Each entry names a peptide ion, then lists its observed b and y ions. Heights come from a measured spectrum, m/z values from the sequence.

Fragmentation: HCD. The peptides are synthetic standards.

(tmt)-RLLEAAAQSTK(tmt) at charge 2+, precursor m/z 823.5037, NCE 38
376.276 <100> [y1]
386.271 <66> [b1]
477.323 <35> [y2]
499.355 <11> [b2]
564.355 <47> [y3]
585.346 <4> [b9^2+]
612.439 <13> [b3]
692.414 <25> [y4]
741.482 <53> [b4]
763.451 <26> [y5]
812.519 <14> [b5]
834.488 <27> [y6]
883.556 <9> [b6]
905.525 <43> [y7]
954.593 <16> [b7]
1034.568 <16> [y8]
1082.652 <13> [b8]
1147.652 <14> [y9]
1169.684 <6> [b9]
1260.736 <23> [y10]
1270.732 <11> [b10]

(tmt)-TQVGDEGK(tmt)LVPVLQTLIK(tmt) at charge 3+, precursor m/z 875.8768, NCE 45
331.218 <44> [b1]
376.276 <94> [y1]
459.276 <55> [b2]
489.360 <47> [y2]
558.345 <26> [b3]
602.444 <24> [y3]
615.366 <14> [b4]
637.361 <100> [b8^2+]
693.903 <60> [b9^2+]
703.492 <26> [y4]
730.393 <61> [b5]
743.438 <48> [b10^2+]
791.964 <5> [b11^2+]
831.550 <8> [y5]
841.498 <12> [b12^2+]
859.436 <19> [b6]
898.040 <3> [b13^2+]
916.457 <15> [b7]
944.634 <13> [y6]
1140.755 <24> [y8]
1273.715 <13> [b8]
1386.799 <9> [b9]
1485.868 <4> [b10]

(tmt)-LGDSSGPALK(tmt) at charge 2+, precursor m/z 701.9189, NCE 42
343.254 <38> [b1]
376.276 <86> [y1]
400.276 <18> [b2]
489.360 <30> [y2]
515.303 <100> [b3]
560.397 <4> [y3]
602.335 <19> [b4]
657.450 <28> [y4]
689.367 <19> [b5]
714.471 <23> [y5]
746.388 <26> [b6]
801.503 <10> [y6]
843.441 <6> [b7]
888.535 <23> [y7]
914.478 <22> [b8]
1003.562 <3> [y8]
1027.562 <8> [b9]
1060.584 <11> [y9]

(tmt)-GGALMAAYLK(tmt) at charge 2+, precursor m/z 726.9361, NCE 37
287.192 <16> [b1]
344.213 <24> [b2]
376.276 <84> [y1]
415.250 <78> [b3]
489.360 <48> [y2]
528.334 <97> [b4]
652.423 <47> [y3]
659.375 <90> [b5]
723.460 <41> [y4]
730.412 <90> [b6]
794.497 <43> [y5]
801.449 <100> [b7]
925.538 <31> [y6]
964.512 <59> [b8]
1038.622 <16> [y7]
1077.596 <22> [b9]
1109.659 <3> [y8]
1166.681 <7> [y9]